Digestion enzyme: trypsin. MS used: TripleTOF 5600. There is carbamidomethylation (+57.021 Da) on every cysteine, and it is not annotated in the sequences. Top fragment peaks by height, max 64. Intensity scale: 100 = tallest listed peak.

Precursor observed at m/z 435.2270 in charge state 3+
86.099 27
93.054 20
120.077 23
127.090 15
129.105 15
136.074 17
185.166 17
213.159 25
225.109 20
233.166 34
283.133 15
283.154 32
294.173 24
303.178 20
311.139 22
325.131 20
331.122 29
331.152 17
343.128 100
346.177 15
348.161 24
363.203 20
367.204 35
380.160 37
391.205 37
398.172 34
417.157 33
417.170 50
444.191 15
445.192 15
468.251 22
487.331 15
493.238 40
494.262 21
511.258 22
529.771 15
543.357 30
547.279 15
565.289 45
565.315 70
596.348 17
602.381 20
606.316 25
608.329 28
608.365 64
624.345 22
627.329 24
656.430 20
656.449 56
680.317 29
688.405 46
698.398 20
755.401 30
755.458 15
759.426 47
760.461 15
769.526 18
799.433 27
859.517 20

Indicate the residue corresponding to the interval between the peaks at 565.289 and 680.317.
A residue mass of 115.027, that of aspartate (D), matches the observed gap of 115.028.

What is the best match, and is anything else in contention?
{"FYSLLDPSYAK": 0.99}

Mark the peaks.
y4 at 468.251; y5 at 565.289; y5^2+ at 283.154; y6 at 680.317; b2 at 311.139; b3 at 398.172; b4 at 511.258; b5 at 624.345; y3-H2O at 363.203; y5-H2O at 547.279; b3-H2O at 380.160; b4-H2O at 493.238; a5 at 596.348; immonium L/I at 86.099; immonium Y at 136.074